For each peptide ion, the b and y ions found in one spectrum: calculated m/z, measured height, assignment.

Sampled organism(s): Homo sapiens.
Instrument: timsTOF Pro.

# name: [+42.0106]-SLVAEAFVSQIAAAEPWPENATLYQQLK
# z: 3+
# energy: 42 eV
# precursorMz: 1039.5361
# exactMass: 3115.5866
Ion m/z   Relative  annotation
-----------------------------
542.282   648       b5
613.319   310       b6
652.846   909       y11(2+)
679.377   648       y5
745.886   517       y12(2+)
760.388   675       b7
792.461   758       y6
794.412   999       y13(2+)
858.933   882       y14(2+)
859.456   407       b8
893.509   441       y7
946.488   558       b9
1074.547  441       b10
1129.576  606       y20(2+)
1304.684  317       y11

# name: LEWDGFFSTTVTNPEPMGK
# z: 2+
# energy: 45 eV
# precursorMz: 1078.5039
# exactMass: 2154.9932
Ion m/z   Relative  annotation
-----------------------------
429.213   652       b3
432.228   500       y4
544.240   763       b4
601.262   500       b5
658.323   999       y6
748.330   409       b6
772.366   611       y7
873.413   569       y8
972.482   416       y9
1073.530  298       y10
1261.609  340       y12
1408.678  562       y13
1612.768  340       y15

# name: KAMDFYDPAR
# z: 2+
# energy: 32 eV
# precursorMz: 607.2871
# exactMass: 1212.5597
Ion m/z   Relative  annotation
-----------------------------
331.180   693       b3
343.209   776       y3
446.207   516       b4
458.236   388       y4
593.275   493       b5
621.299   999       y5
756.339   657       b6
768.367   561       y6
871.365   379       b7
883.394   516       y7
1014.435  150       y8
1085.472  488       y9

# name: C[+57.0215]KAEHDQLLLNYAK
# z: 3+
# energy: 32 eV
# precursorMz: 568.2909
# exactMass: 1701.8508
Ion m/z   Relative  annotation
-----------------------------
289.133   237       b2
313.639   692       b5(2+)
371.153   640       b6(2+)
381.213   391       y3
435.182   999       b7(2+)
491.724   711       b8(2+)
495.256   371       y4
548.266   563       b9(2+)
604.808   826       b10(2+)
607.830   589       y10(2+)
608.340   544       y5
626.271   960       b5
661.830   461       b11(2+)
707.870   679       y12(2+)
721.424   512       y6
741.298   487       b6
771.917   685       y13(2+)
834.508   500       y7
869.357   973       b7
962.567   333       y8
982.441   391       b8
1077.594  378       y9
1095.525  621       b9
1322.652  352       b11

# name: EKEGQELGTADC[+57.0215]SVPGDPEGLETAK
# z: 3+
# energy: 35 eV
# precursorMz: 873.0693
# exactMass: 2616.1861
Ion m/z   Relative  annotation
-----------------------------
422.724   339       y8(2+)
448.240   161       y4
557.275   999       y11(2+)
579.767   476       b11(2+)
606.809   448       y12(2+)
618.346   212       y6
659.783   280       b12(2+)
701.310   373       b6
703.299   376       b13(2+)
747.388   376       y7
752.833   329       b14(2+)
814.394   240       b7
844.441   226       y8
871.416   209       b8
887.383   410       b17(2+)
959.468   287       y9
972.463   62        b9
1016.490  335       y10
1043.500  246       b10
1113.542  558       y11
1158.527  161       b11
1212.611  157       y12
1299.643  157       y13
1405.590  294       b13
1504.658  92        b14

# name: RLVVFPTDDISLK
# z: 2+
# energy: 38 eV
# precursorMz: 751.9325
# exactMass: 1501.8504
Ion m/z   Relative  annotation
-----------------------------
347.229   543       y3
369.261   663       b3
460.313   847       y4
468.329   88        b4
575.340   551       y5
615.398   999       b5
791.415   464       y7
813.498   328       b7
888.467   536       y8
928.525   512       b8
1043.552  160       b9
1156.636  304       b10
1243.668  527       b11
1346.757  480       y12
1356.752  607       b12

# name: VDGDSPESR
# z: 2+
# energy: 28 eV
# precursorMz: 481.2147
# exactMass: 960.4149
Ion m/z   Relative  annotation
-----------------------------
474.183   693       b5
488.246   873       y4
575.278   189       y5
690.305   900       y6
747.327   999       y7
862.354   873       y8